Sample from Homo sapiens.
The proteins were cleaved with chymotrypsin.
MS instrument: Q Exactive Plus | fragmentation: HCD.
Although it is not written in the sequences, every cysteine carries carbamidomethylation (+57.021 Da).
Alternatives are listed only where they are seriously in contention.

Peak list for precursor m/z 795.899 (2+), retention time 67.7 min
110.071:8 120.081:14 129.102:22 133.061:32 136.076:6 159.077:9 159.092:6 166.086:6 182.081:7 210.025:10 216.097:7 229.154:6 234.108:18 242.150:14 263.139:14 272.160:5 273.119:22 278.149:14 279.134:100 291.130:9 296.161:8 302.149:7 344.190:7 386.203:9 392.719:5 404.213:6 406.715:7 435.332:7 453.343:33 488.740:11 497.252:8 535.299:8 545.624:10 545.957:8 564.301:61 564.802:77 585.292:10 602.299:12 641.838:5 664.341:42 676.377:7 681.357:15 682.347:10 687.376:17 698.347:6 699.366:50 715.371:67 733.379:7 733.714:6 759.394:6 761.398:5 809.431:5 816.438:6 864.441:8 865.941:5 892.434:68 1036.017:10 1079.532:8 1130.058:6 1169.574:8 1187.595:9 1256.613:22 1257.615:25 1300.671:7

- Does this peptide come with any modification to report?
  None to report.

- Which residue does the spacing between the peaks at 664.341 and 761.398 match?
  A gap of 97.057 fits proline (P), residue mass 97.053.

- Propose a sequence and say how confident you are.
  IQVGHEPMPPTLGTN 99%

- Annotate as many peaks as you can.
  110.071 is imm H; 133.061 is y(1); 216.097 is y(2)-H2O; 234.108 is y(2); 242.150 is b(2); 272.160 is internal TLG; 273.119 is y(3)-H2O; 278.149 is internal PPT-H2O; 291.130 is y(3); 296.161 is internal PPT; 386.203 is y(4)-H2O; 404.213 is y(4); 535.299 is b(5); 585.292 is y(6)-NH3; 641.838 is b(12)-H2O++; 664.341 is b(6); 681.357 is y(7)-H2O; 682.347 is y(7)-NH3; 699.366 is y(7); 761.398 is b(7); 864.441 is a(8); 892.434 is b(8); 1169.574 is b(11)-H2O; 1187.595 is b(11); 1300.671 is b(12)

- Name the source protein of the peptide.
  Mitochondrial carrier homolog 1 (MTCH1, Q9NZJ7), residues 106 to 120.

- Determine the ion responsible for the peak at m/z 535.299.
  Ion b(5) is the peak at m/z 535.299: the first 5 residues (IQVGH), charge 1+.

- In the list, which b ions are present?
  b2, b5, b6, b7, b8, b11 and b12.